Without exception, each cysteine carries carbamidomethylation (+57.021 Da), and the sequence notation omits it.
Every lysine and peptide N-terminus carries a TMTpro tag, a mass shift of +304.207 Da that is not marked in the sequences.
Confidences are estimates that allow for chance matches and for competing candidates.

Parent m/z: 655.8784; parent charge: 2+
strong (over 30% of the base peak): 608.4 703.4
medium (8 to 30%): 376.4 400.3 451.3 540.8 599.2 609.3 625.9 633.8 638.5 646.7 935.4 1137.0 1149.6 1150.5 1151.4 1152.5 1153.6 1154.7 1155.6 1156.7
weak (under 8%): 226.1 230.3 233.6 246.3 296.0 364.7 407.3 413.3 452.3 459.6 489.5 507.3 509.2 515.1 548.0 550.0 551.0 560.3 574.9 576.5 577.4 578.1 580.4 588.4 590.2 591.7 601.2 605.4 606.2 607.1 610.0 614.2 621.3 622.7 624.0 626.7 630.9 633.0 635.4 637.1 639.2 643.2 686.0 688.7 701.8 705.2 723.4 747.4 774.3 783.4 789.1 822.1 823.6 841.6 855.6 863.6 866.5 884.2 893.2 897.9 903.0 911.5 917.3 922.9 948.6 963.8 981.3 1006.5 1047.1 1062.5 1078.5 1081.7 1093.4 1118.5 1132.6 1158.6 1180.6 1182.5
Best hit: ALVDAHGPAR
Confidence: confident
Other candidates: none
Molecular formula: C51[13C]7H96N16[15N]2O16
Monoisotopic mass: 1309.7427 Da
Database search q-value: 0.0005
Order not shown by the fragments: A5-H6, G7-P8, A9-R10
Peak identities: 246.3 y2, 376.4 b1, 400.3 y4, 489.5 b2, 588.4 b3, 608.4 y6, 609.3 y6 iso1, 703.4 b4, 723.4 y7, 911.5 b6, 935.4 y9

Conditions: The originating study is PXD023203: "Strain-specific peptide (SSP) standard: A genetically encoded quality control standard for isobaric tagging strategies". Sample species: Mus musculus. Sample conditions: material: liver; mixed channels: liver from 8 mouse strains (129S1/SvImJ, A/J, C57BL/6J, CAST/EiJ, NOD/ShiLtJ, NZO/HlLtJ, PWK/PhJ, WSB/EiJ). The protease here was trypsin. Acquisition: CID on Orbitrap Eclipse. Expect fragment mass errors of up to 0.5 m/z.